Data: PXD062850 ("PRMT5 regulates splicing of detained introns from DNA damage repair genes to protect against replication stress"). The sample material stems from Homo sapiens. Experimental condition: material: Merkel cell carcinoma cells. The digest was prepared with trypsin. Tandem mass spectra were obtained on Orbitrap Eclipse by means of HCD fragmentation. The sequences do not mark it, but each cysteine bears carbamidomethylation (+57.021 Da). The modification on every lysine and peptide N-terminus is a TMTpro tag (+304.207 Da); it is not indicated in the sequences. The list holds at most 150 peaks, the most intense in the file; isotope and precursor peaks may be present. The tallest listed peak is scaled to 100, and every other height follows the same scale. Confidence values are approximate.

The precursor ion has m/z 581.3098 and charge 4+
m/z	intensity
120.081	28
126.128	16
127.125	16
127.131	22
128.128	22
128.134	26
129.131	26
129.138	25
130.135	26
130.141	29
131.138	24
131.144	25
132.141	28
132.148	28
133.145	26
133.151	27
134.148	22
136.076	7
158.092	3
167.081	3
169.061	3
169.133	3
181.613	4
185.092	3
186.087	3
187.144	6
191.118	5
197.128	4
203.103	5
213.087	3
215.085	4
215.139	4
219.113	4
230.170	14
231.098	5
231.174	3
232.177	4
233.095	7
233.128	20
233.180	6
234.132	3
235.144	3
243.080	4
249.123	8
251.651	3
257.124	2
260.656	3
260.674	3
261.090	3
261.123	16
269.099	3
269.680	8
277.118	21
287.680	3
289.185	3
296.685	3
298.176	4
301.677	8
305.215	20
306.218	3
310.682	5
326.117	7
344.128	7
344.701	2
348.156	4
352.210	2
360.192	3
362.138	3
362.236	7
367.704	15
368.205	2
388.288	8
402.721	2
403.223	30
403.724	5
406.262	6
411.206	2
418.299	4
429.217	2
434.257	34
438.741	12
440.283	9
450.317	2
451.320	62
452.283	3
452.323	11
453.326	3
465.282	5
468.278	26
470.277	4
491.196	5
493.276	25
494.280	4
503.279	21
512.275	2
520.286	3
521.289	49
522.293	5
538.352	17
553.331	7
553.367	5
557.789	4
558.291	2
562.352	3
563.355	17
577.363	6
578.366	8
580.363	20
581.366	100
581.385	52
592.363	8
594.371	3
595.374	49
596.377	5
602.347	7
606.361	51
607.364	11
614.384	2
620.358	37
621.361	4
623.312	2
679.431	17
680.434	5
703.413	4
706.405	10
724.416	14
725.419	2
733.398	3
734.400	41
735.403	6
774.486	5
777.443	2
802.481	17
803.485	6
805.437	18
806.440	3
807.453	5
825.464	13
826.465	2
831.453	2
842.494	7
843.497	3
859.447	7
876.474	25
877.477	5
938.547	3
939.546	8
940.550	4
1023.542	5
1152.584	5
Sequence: ESVNAAFEMTLTEGSK
Reliability: very strong, 99%
Error: +1.3 ppm | Share of listed intensity explained: 60% | Bonds covered: 14 of 15 | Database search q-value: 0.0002 | Protein match: Enoyl-CoA hydratase, mitochondrial (ECHS1, P30084) | Residues: 242-257 | Taxon: Homo sapiens
Interpreted peaks:
- 120.081: imm. F
- 126.128: reporter ion
- 127.125: reporter ion
- 127.131: reporter ion
- 128.128: reporter ion
- 128.134: reporter ion
- 129.131: reporter ion
- 129.138: reporter ion
- 130.135: reporter ion
- 130.141: reporter ion
- 131.138: reporter ion
- 131.144: reporter ion
- 132.141: reporter ion
- 132.148: reporter ion
- 133.145: reporter ion
- 133.151: reporter ion
- 134.148: reporter ion
- 158.092: NA-CO internal
- 186.087: NA internal
- 187.144: TL-CO internal
- 191.118: AF-CO internal
- 197.128: TL-H2O internal
- 203.103: TE-CO internal
- 213.087: TE-H2O internal
- 215.085: MT-H2O internal
- 215.139: TL internal
- 219.113: AF internal
- 231.098: TE internal
- 233.095: MT internal
- 243.080: EM-H2O internal
- 249.123: FE-CO internal
- 257.124: NAA internal
- 260.674: y2-H2O^2
- 261.090: EM internal
- 269.680: y2^2
- 277.118: FE internal
- 289.185: y3-H2O^2
- 305.215: intact tag
- 306.218: intact tag+i
- 344.128: EMT-H2O internal
- 348.156: AFE internal
- 362.138: EMT internal
- 406.262: a1
- 434.257: b1
- 451.320: y1
- 452.323: y1+i
- 453.326: y1+2i
- 503.279: b2-H2O
- 521.289: b2
- 522.293: b2+i
- 538.352: y2
- 577.363: y3-H2O
- 592.363: a3
- 595.374: y3
- 596.377: y3+i
- 602.347: b3-H2O
- 620.358: b3
- 621.361: b3+i
- 706.405: y4-H2O
- 724.416: y4
- 725.419: y4+i
- 734.400: b4
- 735.403: b4+i
- 777.443: a5
- 805.437: b5
- 806.440: b5+i
- 807.453: y5-H2O
- 825.464: y5
- 826.465: y5+i
- 859.447: b6-NH3
- 876.474: b6
- 877.477: b6+i
- 938.547: y6
- 1023.542: b7
- 1152.584: b8